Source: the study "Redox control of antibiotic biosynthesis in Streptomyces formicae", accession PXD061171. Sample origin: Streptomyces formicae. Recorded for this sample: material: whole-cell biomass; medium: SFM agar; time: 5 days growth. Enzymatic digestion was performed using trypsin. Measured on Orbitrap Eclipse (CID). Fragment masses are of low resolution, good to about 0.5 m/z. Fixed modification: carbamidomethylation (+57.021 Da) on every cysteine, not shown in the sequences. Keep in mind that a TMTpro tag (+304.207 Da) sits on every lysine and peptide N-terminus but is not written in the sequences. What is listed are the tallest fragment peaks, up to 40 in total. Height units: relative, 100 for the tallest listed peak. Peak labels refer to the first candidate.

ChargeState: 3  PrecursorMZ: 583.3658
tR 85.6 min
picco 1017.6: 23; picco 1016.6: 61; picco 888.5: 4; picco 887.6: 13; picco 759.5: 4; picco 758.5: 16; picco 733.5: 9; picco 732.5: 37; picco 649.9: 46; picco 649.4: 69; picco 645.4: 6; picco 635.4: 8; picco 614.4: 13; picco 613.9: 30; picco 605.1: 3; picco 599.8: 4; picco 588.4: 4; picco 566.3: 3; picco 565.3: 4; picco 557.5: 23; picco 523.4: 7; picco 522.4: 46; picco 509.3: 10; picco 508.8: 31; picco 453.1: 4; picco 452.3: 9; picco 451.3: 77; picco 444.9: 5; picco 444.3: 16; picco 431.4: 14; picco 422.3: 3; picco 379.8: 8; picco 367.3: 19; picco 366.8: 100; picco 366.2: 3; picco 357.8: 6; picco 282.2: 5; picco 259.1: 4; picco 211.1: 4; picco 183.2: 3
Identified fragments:
366.8: y4++
451.3: y1
649.4: b10++
1016.6: b7
522.4: y2
732.5: y4
508.8: b7++
613.9: b9++
1017.6: b7 isotope
557.5: b8++
444.3: b6++
758.5: b5
431.4: y5++
887.6: b6
452.3: y1 isotope
733.5: y4 isotope
635.4: y3
379.8: b5++
523.4: y2 isotope
645.4: b4
588.4: b3
888.5: b6 isotope
759.5: b5 isotope
605.1: b9-H2O++
422.3: y5-H2O++
Assignment: LGLGLEEPLAK
How sure: likely
Other contenders: IGLGLEEPLAK (unlikely)
Mass alone cannot separate the I and L versions.